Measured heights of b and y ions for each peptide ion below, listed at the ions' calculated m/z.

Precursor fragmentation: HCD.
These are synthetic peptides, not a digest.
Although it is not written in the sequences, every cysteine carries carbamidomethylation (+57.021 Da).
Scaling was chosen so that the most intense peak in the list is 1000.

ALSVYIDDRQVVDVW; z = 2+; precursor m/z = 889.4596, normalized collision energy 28
(185.128 291) b_2
(205.097 1000) y_1
(272.160 251) b_3
(304.166 271) y_2
(371.229 155) b_4
(534.292 76) b_5
(581.299 113) b_10 2+
(630.833 111) b_11 2+
(737.880 151) b_13 2+
(787.415 130) b_14 2+
(1131.543 253) y_9
(1161.590 109) b_10
(1244.627 180) y_10
(1260.658 209) b_11
(1359.727 326) b_12
(1407.690 255) y_11
(1474.754 305) b_13
(1573.822 131) b_14

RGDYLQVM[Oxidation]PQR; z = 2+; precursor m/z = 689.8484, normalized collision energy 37
(175.119 820) y_1
(214.130 58) b_2
(303.156 44) b_5 2+
(329.157 1000) b_3
(367.185 144) b_6 2+
(400.230 334) y_3
(416.719 33) b_7 2+
(492.220 135) b_4
(547.266 34) y_4
(605.304 203) b_5
(646.334 40) y_5
(733.363 479) b_6
(774.393 40) y_6
(832.431 371) b_7
(887.477 292) y_7
(979.467 85) b_8
(1050.540 61) y_8
(1204.578 20) b_10
(1222.589 35) y_10

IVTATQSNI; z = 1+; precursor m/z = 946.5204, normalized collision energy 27
(213.160 497) b_2
(246.145 154) y_2
(314.207 415) b_3
(333.177 367) y_3
(385.245 518) b_4
(461.235 774) y_4
(486.292 655) b_5
(562.283 684) y_5
(614.351 1000) b_6
(633.320 274) y_6
(701.383 722) b_7
(734.368 603) y_7
(815.426 292) b_8

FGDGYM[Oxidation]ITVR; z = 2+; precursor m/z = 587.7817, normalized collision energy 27
(175.119 295) y_1
(205.097 624) b_2
(274.187 172) y_2
(318.181 47) y_5 2+
(320.124 524) b_3
(375.235 644) y_3
(377.146 172) b_4
(399.713 128) y_6 2+
(428.223 74) y_7 2+
(485.737 271) y_8 2+
(488.319 588) y_4
(514.247 168) y_9 2+
(540.209 107) b_5
(635.354 1000) y_5
(687.244 94) b_6
(798.418 392) y_6
(800.328 97) b_7
(855.439 846) y_7
(901.376 37) b_8
(970.466 811) y_8
(1027.488 982) y_9

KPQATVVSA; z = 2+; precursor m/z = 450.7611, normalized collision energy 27
(177.087 946) y_2
(226.155 18) b_2
(263.653 5) b_5 2+
(276.155 47) y_3
(313.187 14) b_6 2+
(354.214 19) b_3
(362.721 28) b_7 2+
(375.224 2) y_4
(406.237 107) b_8 2+
(425.251 17) b_4
(526.298 59) b_5
(625.367 690) b_6
(724.435 1000) b_7
(811.467 118) b_8

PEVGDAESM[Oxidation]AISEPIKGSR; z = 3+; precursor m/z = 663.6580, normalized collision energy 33
(175.119 139) y_1
(227.103 1000) b_2
(319.172 193) y_3
(326.171 233) b_3
(329.206 187) y_6 2+
(437.243 95) y_8 2+
(447.267 150) y_4
(493.785 59) y_9 2+
(498.219 120) b_5
(529.304 92) y_10 2+
(569.257 93) b_6
(646.337 223) y_12 2+
(657.404 806) y_6
(698.299 120) b_7
(710.859 95) y_13 2+
(746.377 173) y_14 2+
(785.331 80) b_8
(803.891 110) y_15 2+
(832.401 317) y_16 2+
(873.479 887) y_8
(881.936 350) y_17 2+
(932.367 84) b_9
(946.457 104) y_18 2+
(986.563 193) y_9
(1003.404 135) b_10
(1057.600 202) y_10
(1204.635 52) y_11

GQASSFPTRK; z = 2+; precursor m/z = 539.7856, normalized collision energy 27
(147.113 26) y_1
(186.087 800) b_2
(257.124 341) b_3
(303.214 19) y_2
(324.695 8) y_5 2+
(344.156 92) b_4
(368.211 24) y_6 2+
(404.262 25) y_3
(411.727 133) y_7 2+
(431.188 31) b_5
(447.246 495) y_8 2+
(466.733 6) b_9 2+
(501.314 712) y_4
(511.275 53) y_9 2+
(578.257 55) b_6
(648.383 347) y_5
(735.415 437) y_6
(822.447 725) y_7
(893.484 1000) y_8
(932.458 43) b_9

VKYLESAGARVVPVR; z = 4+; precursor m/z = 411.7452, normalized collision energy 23
(175.119 41) y_1
(186.124 34) y_3 2+
(228.171 26) b_2
(274.187 9) y_2
(308.863 12) y_9 3+
(317.184 63) b_5 2+
(337.873 41) y_10 3+
(360.700 34) b_6 2+
(363.243 6) y_6 2+
(371.240 161) y_3
(391.234 26) b_3
(392.224 14) b_11 3+
(396.219 12) b_7 2+
(398.761 36) y_7 2+
(427.272 833) y_8 2+
(462.791 413) y_9 2+
(470.309 9) y_4
(472.937 9) y_13 3+
(504.318 32) b_4
(506.307 1000) y_10 2+
(515.635 290) y_14 3+
(538.298 31) b_10 2+
(569.377 8) y_5
(570.828 130) y_11 2+
(587.833 38) b_11 2+
(627.370 43) y_12 2+
(633.361 34) b_5
(637.367 10) b_12 2+
(708.902 44) y_13 2+
(720.393 35) b_6
(791.430 5) b_7

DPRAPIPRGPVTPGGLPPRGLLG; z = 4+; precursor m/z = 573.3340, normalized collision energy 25
(189.123 82) y_2
(355.221 730) y_7 2+
(411.763 16) y_8 2+
(452.258 13) b_13 3+
(452.262 13) b_8 2+
(471.265 59) b_14 3+
(490.272 111) b_15 3+
(517.311 236) y_11 2+
(527.967 90) b_16 3+
(560.318 20) b_17 3+
(567.835 12) y_12 2+
(578.833 73) b_11 2+
(612.383 115) y_6
(629.357 365) b_12 2+
(677.883 276) b_13 2+
(701.404 144) b_21 3+
(706.394 55) b_14 2+
(709.436 953) y_7
(734.905 1000) b_15 2+
(739.099 36) b_22 3+
(791.447 322) b_16 2+
(879.541 18) y_9
(903.516 20) b_8
(936.562 26) y_10

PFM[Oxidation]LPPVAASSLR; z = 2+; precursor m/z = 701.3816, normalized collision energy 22
(175.119 22) y_1
(245.128 73) b_2
(392.164 327) b_3
(449.261 88) y_9 2+
(462.267 7) y_4
(505.248 516) b_4
(533.304 11) y_5
(579.321 54) y_11 2+
(602.301 45) b_5
(604.341 33) y_6
(652.855 58) y_12 2+
(798.422 37) b_7
(800.462 72) y_8
(869.459 20) b_8
(897.515 1000) y_9
(940.496 9) b_9
(1010.599 149) y_10
(1157.635 103) y_11

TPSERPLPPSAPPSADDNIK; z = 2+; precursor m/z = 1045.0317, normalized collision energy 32
(147.113 84) y_1
(260.197 97) y_2
(374.240 191) y_3
(415.182 28) b_4
(489.267 204) y_4
(571.283 181) b_5
(604.294 108) y_5
(615.828 52) b_12 2+
(675.331 51) y_6
(743.388 50) b_15 2+
(781.420 535) b_7
(837.944 92) y_16 2+
(858.415 57) b_17 2+
(859.416 96) y_8
(878.473 44) b_8
(915.437 227) b_18 2+
(945.981 109) y_18 2+
(956.468 874) y_9
(971.979 212) b_19 2+
(994.508 69) y_19 2+
(1027.505 171) y_10
(1062.558 156) b_10
(1114.537 42) y_11
(1133.595 1000) b_11
(1211.590 78) y_12
(1230.648 61) b_12
(1308.643 344) y_13
(1414.733 68) b_14
(1485.770 80) b_15
(1518.780 82) y_15
(1600.797 142) b_16
(1715.823 135) b_17